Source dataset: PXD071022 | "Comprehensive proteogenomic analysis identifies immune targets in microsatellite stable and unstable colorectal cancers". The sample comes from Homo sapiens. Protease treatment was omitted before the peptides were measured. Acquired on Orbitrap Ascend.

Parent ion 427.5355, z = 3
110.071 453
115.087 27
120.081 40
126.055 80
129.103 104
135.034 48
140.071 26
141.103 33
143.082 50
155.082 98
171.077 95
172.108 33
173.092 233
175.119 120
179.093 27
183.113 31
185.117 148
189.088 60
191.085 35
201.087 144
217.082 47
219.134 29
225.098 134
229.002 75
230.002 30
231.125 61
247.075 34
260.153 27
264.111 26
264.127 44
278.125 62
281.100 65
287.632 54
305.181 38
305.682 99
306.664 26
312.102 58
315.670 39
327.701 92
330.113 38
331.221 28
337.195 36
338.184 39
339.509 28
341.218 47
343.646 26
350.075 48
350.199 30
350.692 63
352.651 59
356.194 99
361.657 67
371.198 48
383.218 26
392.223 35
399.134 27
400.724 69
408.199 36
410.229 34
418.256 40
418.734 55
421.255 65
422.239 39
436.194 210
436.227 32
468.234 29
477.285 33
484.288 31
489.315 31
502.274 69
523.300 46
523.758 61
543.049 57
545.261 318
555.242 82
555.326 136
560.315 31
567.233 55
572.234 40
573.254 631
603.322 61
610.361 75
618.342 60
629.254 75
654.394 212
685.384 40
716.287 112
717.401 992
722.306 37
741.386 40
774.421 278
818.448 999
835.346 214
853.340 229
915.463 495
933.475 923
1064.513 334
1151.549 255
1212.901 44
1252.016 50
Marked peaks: 175.119 = y1 | 331.221 = y2 | 260.153 = y4^2 | 717.401 = y6 | 818.448 = y7 | 933.475 = y8 | 1064.513 = y9 | 1151.549 = y10 | 217.082 = b2 | 502.274 = y4-NH3 | 603.322 = y5-NH3 | 350.199 = y6-H2O^2 | 350.692 = y6-NH3^2 | 400.724 = y7-H2O^2 | 915.463 = y8-H2O | 523.758 = y9-H2O^2 | 330.113 = b3-H2O | 189.088 = a2 | 247.075 = internal MD
Rank 1: ESMDTPTSTRR
Confidence: confident
Formula: C49H85N17O21S
Monoisotopic mass: 1279.5827 Da
Mass error: +1.6 ppm
Explained intensity: 41%
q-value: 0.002
Neutral mass: 1279.585 Da
Apparently also in the isolation window: HSGPGHMM, 2+, precursor 427.18. Ions: 225.098 = b2 | 281.100 = y2 | 436.194 = b5 | 572.234 = y5 | 573.254 = b6 | 629.254 = y6 | 716.287 = y7